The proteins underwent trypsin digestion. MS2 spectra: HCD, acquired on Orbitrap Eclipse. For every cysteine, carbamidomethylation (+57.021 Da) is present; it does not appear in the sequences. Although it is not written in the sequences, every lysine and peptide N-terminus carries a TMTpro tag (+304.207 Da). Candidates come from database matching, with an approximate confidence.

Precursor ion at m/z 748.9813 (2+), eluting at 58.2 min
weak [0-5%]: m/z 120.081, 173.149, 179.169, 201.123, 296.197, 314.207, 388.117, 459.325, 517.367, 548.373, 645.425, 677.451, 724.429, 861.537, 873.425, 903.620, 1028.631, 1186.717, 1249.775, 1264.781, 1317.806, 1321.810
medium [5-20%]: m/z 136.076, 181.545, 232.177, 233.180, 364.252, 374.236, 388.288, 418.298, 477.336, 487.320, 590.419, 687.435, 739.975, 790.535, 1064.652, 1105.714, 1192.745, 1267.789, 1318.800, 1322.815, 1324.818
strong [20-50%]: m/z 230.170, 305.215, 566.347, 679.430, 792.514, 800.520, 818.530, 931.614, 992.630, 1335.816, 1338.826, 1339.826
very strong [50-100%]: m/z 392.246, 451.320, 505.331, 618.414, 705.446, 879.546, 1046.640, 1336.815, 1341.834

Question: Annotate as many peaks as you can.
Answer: y1+ = 451.32; y2+ = 566.35; y3+ = 679.43; y4+ = 792.51; y5+ = 879.55; y6+ = 992.63; y7+ = 1105.71; b1+ = 392.25; b2+ = 505.33; b3+ = 618.41; b4+ = 705.45; b5+ = 818.53; b6+ = 931.61; b7+ = 1046.64; y5-H2O+ = 861.54; b2-H2O+ = 487.32; b4-H2O+ = 687.44; b5-H2O+ = 800.52; b7-H2O+ = 1028.63; a1+ = 364.25; a2+ = 477.34; a3+ = 590.42; a4+ = 677.45; a5+ = 790.54; a6+ = 903.62; prec-H2O++ = 739.98; int(IS) = 201.12; int(IIS-H2O) = 296.20; int(IIS) = 314.21; whole tag = 305.22

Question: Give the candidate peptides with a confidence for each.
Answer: SIISLLDK
Estimated probability: 90%
Other contenders: SLLSILDK (10%)
The sequence fits with Ile and with Leu.

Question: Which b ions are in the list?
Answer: b1, b2, b3, b4, b5, b6 and b7.

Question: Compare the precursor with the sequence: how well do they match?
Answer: The calculated m/z is 748.9808, so the error is +0.6 ppm.